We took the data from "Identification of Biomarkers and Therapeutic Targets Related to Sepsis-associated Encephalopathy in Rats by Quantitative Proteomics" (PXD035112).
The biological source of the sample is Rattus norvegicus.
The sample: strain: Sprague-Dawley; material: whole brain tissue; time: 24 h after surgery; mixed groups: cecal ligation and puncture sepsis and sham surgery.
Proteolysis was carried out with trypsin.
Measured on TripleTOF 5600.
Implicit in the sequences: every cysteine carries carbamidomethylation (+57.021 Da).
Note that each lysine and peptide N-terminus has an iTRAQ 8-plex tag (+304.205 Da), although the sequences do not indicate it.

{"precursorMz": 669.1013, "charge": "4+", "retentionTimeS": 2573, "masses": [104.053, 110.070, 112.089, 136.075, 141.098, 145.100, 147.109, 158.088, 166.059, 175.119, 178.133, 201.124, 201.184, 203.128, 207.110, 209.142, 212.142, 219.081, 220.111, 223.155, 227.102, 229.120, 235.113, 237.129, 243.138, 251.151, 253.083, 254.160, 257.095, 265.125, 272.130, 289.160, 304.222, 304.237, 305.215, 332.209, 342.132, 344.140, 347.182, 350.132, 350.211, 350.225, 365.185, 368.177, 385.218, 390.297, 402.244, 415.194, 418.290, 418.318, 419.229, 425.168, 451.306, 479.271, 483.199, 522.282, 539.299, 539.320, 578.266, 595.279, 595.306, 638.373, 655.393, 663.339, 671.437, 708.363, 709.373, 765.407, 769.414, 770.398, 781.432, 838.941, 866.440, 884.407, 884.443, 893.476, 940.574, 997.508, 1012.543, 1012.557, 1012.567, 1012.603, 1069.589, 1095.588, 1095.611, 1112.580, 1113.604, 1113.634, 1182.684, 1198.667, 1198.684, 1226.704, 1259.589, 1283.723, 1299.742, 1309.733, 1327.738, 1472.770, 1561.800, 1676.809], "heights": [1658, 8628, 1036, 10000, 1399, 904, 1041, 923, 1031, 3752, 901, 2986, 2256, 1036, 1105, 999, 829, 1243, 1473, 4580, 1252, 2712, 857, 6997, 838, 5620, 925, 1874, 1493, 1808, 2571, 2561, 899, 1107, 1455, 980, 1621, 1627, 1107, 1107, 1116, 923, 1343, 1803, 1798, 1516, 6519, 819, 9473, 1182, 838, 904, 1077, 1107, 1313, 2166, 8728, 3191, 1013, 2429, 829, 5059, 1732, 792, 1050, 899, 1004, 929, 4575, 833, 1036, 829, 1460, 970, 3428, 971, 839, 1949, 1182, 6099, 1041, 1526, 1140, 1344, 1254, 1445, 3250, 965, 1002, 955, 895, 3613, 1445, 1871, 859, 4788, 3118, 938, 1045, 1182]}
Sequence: LPRPEDTLTYADLDMVHLNR [99%]
Theoretical neutral mass: 2672.3899 Da
Precursor mass error: -5.2 ppm
Matched intensity: 58%
Bonds covered: 14 of 19
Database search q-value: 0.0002
Residues whose order the peaks leave open: P2-D6, Y10-A11
Identified fragments:
imm(M)	104.053
imm(H)	110.070
imm(Y)	136.075
y1	175.119
int DL-CO	201.124
int HL-CO	223.155
int PE	227.102
int DL	229.120
int HL	251.151
int PR	254.160
y2-NH3	272.130
y2	289.160
int PED	342.132
int YAD	350.132
int MVH	368.177
y6^2	385.218
a1	390.297
y3	402.244
b1	418.290
int DMVH	483.199
y4-NH3	522.282
y4	539.299
int PRPED	595.279
y5	638.373
y6	769.414
b11^2	781.432
b12^2	838.941
y7-H2O	866.440
y7	884.443
y8	997.508
b6	1012.567
b7-H2O	1095.611
b7	1113.634
b8	1226.704
b9-H2O	1309.733
b9	1327.738